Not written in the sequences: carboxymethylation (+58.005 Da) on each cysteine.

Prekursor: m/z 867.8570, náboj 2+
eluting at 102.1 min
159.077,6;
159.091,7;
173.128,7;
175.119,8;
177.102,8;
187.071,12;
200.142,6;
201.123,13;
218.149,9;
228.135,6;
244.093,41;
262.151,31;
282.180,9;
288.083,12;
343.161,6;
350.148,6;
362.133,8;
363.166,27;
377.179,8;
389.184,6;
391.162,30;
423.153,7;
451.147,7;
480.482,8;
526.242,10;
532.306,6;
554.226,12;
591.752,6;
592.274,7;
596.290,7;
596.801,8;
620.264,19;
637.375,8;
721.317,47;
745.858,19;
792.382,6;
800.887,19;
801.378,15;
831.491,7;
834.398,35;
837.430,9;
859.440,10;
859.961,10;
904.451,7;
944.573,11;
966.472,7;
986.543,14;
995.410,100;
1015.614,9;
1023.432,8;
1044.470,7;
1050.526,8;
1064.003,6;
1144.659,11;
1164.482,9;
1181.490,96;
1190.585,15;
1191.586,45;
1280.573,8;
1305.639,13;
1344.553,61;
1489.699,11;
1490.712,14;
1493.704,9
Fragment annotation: 175.119 (y1 +R); 262.151 (y2 +S); 377.179 (y3 +D); 620.264 (y5 +NE); 721.317 (y6 +T); 834.398 (y7 +L); 995.410 (y8 +C); 1181.490 (y9 +W); 1344.553 (y10 +Y); 187.071 (b2 +DA); 244.093 (b3 +G); 391.162 (b4 +F); 554.226 (b5 +Y); 159.077 (a2); 363.166 (a4); 350.148 (internal YW); 159.091 (immonium W)
Suggested sequence: DAGFYWCLTNEDSR
Reliability: secure
Other candidates: n/a
Calculated mass: 1733.6991 Da

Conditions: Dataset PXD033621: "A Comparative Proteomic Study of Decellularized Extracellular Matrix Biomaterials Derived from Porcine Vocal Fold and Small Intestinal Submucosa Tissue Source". The sample comes from Sus scrofa. The sample: material: vocal fold; treatment: decellularized. Protein cleavage by trypsin. The peptides were measured on Orbitrap Fusion.